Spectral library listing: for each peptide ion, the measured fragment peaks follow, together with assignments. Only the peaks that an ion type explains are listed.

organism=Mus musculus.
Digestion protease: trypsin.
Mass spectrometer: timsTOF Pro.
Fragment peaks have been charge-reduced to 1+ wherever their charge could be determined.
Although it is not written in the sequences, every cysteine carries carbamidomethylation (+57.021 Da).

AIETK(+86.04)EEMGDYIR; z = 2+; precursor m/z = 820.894
(288.201 0.013) [y2]
(451.263 0.036) [y3]
(566.288 0.011) [y4]
(613.791 0.011) [y9++]
(623.315 0.062) [y5]
(629.346 0.066) [b5]
(754.344 0.022) [y6]
(758.385 0.028) [b6]
(811.890 0.090) [precursor-H2O++]
(883.397 0.062) [y7]
(887.422 0.021) [b7]
(1000.471 0.013) [b8-H2O]
(1012.438 0.112) [y8]
(1018.479 0.034) [b8]
(1075.502 0.017) [b9]
(1190.515 0.016) [b10]
(1226.575 0.031) [y9]
(1327.612 0.046) [y10]
(1456.661 0.081) [y11]
(1640.779 1.000) [precursor]
Probability correct: 90%

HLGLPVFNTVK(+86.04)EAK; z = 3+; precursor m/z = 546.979
(223.157 0.015) [a2]
(251.148 0.024) [b2]
(262.121 0.015) [int(FN)]
(308.172 0.026) [b3]
(347.197 0.030) [y3]
(363.169 0.023) [int(FNT)]
(382.727 0.016) [b7++]
(393.259 0.020) [a4]
(421.256 0.559) [b4]
(518.307 0.076) [b5]
(530.797 0.023) [b10-H2O++]
(561.325 0.400) [y4]
(589.380 0.087) [a6]
(617.377 1.000) [b6]
(660.392 0.348) [y5]
(685.889 0.011) [y12-H2O++]
(686.382 0.016) [y12-NH3++]
(736.454 0.027) [a7]
(743.426 0.027) [y6-H2O]
(761.440 0.390) [y6]
(764.446 0.265) [b7]
(857.473 0.129) [y7-H2O]
(858.460 0.216) [y7-NH3]
(875.484 0.758) [y7]
(961.522 0.086) [b9-H2O]
(979.537 0.098) [b9]
(1004.546 0.035) [y8-H2O]
(1022.553 0.241) [y8]
(1078.599 0.011) [b10]
(1200.656 0.030) [y10-H2O]
Probability correct: 90%